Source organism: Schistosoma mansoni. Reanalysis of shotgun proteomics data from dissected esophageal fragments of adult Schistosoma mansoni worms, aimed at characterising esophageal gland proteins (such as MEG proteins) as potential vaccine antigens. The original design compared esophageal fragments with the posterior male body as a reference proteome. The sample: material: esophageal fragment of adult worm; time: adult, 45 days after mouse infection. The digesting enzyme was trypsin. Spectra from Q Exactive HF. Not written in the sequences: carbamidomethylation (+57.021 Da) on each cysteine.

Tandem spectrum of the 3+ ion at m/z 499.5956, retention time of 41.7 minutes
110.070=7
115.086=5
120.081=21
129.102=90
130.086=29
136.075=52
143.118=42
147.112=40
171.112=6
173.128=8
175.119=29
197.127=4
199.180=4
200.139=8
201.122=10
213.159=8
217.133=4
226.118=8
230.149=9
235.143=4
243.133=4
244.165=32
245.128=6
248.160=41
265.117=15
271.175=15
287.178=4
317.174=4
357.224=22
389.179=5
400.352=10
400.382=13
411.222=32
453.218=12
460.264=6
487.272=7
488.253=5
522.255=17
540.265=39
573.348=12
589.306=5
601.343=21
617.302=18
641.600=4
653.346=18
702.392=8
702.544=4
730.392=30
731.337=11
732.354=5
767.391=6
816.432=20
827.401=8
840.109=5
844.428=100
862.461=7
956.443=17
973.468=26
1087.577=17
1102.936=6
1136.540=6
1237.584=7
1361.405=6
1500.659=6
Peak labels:
| m/z | ion |
|---|---|
| 844.428 | b7 |
| 129.102 | y1-18 |
| 136.075 | Imm-Y |
| 248.160 | y2 |
| 147.112 | y1 |
| 540.265 | y4 |
| 411.222 | y3 |
| 730.392 | b6 |
| 130.086 | y1-17 |
| 357.224 | b3 |
| 601.343 | b5 |
| 120.081 | Imm-F |
| 816.432 | a7 |
| 653.346 | y5 |
| 522.255 | y8^2 |
| 265.117 | YT internal |
| 573.348 | a5 |
| 201.122 | b2 |
| 230.149 | y2-18 |
| 827.401 | b7-17 |
| 702.392 | a6 |
| 173.128 | a2 |
| 767.391 | y6 |
| 245.128 | PF internal |
| 243.133 | IE internal |
| 217.133 | PF-28 internal |
Matches:
1. LSRPFENIEYTK	99%
Molecular formula: C68H105N17O21
Calculated monoisotopic mass: 1495.7671 Da
Precursor mass error: -1.4 ppm
Backbone bonds with an ion: 10 of 11
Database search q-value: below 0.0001
Neutral mass: 1495.765 Da
Residues whose order the peaks leave open: L1-S2